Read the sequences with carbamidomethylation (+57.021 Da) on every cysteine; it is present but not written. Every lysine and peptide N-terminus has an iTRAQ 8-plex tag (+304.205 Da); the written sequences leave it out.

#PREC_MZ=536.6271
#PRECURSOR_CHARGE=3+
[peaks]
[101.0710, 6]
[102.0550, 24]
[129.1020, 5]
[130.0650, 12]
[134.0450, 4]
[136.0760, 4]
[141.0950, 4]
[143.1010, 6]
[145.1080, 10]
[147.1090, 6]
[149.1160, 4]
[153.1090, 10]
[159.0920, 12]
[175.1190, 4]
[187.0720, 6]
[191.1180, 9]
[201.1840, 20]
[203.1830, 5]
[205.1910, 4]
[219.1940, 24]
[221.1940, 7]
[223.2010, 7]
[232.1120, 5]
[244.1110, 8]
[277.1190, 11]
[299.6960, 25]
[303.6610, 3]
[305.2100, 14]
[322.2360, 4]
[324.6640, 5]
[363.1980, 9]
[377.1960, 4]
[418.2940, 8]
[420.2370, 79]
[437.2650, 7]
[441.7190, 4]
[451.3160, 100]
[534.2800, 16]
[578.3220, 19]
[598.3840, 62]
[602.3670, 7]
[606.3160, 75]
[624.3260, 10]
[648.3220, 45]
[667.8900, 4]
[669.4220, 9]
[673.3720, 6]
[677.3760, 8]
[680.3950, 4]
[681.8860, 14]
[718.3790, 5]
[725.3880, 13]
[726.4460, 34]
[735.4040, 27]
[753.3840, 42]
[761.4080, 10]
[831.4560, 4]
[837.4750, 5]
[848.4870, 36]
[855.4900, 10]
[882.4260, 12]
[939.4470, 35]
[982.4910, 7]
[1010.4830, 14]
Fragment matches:
  102.06 imm E
  159.09 imm W
  187.07 int(EG)
  277.12 int(FE)
  299.70 y2^2
  305.21 cleaved tag
  420.24 b1
  451.32 y1
  578.32 a2
  598.38 y2
  606.32 b2
  669.42 y3
  725.39 a3
  726.45 y4
  753.38 b3
  837.48 y5-H2O
  855.49 y5
  882.43 b4
  939.45 b5
  982.49 a6
  1010.48 b6
Interpretation: DWFEGAFK
P(correct): 0.99
Mods: only the fixed ones; Theoretical neutral mass: 1606.8605 Da; Precursor error: -0.6 ppm; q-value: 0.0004; Protein: E1 ubiquitin-activating enzyme (hUba1, B7G3Z1); Position in protein: 632-639; Species: Phaeodactylum tricornutum

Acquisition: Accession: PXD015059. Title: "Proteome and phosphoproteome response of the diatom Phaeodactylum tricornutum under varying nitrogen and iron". Sample species: Phaeodactylum tricornutum. Sample details: material: cells. Digestion enzyme: trypsin. The instrument was LTQ Orbitrap Velos.